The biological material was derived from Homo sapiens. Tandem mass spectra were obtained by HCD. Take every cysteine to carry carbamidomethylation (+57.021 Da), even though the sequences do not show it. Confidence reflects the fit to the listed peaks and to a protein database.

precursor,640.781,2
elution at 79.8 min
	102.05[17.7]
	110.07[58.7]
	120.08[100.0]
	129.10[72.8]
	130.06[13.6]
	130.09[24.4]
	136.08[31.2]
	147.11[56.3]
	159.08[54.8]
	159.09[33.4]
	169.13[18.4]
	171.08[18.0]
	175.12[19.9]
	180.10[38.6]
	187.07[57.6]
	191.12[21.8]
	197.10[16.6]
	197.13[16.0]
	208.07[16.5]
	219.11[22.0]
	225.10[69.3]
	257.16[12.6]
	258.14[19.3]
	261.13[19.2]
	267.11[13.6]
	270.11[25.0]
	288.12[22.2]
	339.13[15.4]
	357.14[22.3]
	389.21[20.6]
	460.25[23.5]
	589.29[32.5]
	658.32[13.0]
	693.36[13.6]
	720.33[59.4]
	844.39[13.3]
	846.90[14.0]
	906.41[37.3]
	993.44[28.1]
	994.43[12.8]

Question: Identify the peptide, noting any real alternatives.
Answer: DATSWMEANQK
Assignment confidence: 99%

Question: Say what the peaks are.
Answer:
  102.05 E immonium
  129.10 y1-H2O
  130.09 y1-NH3
  147.11 y1
  159.08 a2
  159.09 W immonium
  187.07 b2
  257.16 y2-H2O
  258.14 y2-NH3
  270.11 b3-H2O
  288.12 b3
  357.14 b4-H2O
  389.21 y3
  460.25 y4
  589.29 y5
  720.33 y6
  906.41 y7
  993.44 y8

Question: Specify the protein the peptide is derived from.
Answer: RNA-binding protein 5 (RBM5, P52756), residues 152 to 162.

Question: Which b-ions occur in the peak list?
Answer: b2 and b3.